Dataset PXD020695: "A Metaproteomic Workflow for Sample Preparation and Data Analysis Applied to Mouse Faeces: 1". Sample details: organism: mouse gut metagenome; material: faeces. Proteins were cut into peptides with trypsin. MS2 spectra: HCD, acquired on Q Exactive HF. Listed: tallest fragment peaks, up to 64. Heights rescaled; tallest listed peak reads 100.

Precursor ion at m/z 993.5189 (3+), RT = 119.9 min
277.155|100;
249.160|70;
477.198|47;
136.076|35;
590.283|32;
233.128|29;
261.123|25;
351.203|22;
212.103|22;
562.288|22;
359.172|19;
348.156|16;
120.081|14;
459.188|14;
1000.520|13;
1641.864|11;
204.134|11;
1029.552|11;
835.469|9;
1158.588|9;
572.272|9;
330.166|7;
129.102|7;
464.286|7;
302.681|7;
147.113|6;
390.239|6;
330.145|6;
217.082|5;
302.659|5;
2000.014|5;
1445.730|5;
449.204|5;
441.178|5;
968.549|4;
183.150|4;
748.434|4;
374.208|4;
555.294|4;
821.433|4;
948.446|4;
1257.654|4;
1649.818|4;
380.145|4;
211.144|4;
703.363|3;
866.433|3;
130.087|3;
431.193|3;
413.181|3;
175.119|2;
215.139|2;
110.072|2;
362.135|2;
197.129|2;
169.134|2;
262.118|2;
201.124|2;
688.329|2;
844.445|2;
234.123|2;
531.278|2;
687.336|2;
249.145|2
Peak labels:
b(2)	277.16
a(2)	249.16
internal PYSE	477.20
immonium Y	136.08
internal PYSEI	590.28
internal PY-CO	233.13
internal PY	261.12
y(3)	351.20
internal PN	212.10
internal PNF	359.17
internal PYS	348.16
immonium F	120.08
y(19)++	1000.52
y(16)	1641.86
y(2)	204.13
y(10)	1029.55
y(8)	835.47
y(11)	1158.59
internal SEI	330.17
y(1)-H2O	129.10
y(4)	464.29
y(1)	147.11
b(3)	390.24
internal PYS-H2O	330.15
internal SE	217.08
y(19)	2000.01
y(14)	1445.73
internal IP-CO	183.15
y(7)	748.43
internal YIP	374.21
internal PNFPV	555.29
y(16)++	821.43
y(12)	1257.65
internal YSE	380.15
internal IP	211.14
b(7)	866.43
y(1)-NH3	130.09
immonium H	110.07
internal YSE-H2O	362.14
internal PV	197.13
internal PV-CO	169.13
internal NF	262.12
internal TV	201.12
internal NF-CO	234.12
internal PYSEIP	687.34
Interpretation: IYIPYSEIPNFPVSTVEGHSGNLIFGK
Confidence: very high
PTMs: none
Elemental formula: C140H208N32O40
Calculated monoisotopic mass: 2977.5226 Da
Error: +4.1 ppm
Backbone bonds with an ion: 15 of 26
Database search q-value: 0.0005
Residues the ladder does not order: I1-Y2, P4-E7, P9-F11, P12-V13, S14-T15, G18-H19, G21-L23